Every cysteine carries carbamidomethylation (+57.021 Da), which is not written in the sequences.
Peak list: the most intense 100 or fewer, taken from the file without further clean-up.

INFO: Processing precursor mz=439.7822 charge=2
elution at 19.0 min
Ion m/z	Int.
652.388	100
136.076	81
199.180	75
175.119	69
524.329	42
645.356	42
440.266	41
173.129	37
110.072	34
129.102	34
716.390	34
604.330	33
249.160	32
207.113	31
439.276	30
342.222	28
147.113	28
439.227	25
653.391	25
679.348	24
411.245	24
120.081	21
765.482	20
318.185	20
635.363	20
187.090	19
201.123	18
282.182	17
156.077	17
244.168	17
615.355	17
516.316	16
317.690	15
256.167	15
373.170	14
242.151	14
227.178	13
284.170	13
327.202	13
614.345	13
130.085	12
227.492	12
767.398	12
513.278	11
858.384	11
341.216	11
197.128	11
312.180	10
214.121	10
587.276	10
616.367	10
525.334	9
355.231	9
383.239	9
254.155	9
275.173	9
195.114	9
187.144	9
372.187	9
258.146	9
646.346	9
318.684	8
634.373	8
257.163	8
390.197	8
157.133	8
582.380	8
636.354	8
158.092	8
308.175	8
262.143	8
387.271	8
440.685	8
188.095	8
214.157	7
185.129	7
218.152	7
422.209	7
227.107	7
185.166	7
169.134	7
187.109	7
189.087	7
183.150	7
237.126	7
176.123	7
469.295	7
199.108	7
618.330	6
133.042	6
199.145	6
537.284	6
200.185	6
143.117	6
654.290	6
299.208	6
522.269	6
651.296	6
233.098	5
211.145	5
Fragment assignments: 110.072 (imm H), 158.092 (y1-NH3), 175.119 (y1), 176.123 (y1 M+1), 199.180 (a2), 200.185 (a2 M+1), 227.178 (b2), 254.155 (y4-NH3²⁺), 312.180 (y2), 318.185 (y5-NH3²⁺), 318.684 (y5-NH3²⁺ M+1), 341.216 (int QLV), 355.231 (b3), 383.239 (y6²⁺), 411.245 (y3), 524.329 (y4), 525.334 (y4 M+1), 635.363 (y5-NH3), 652.388 (y5), 653.391 (y5 M+1), 765.482 (y6)
Peptide matches:
  IIQLVHR (prob. 99%)
Theoretical neutral mass: 877.5498 Da | Backbone bonds with an ion: 6 of 6 | Source protein: Diphosphomevalonate decarboxylase (MVD, Q0P570) | Residues: 284-290 | Protein's organism: Bos taurus

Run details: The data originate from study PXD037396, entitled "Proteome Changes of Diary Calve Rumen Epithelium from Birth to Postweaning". The sample was taken from Bos taurus. Recorded for this sample: strain: Holstein; material: rumen epithelium. Digestion protease: trypsin. Instrument = Q Exactive HF; fragmentation = HCD.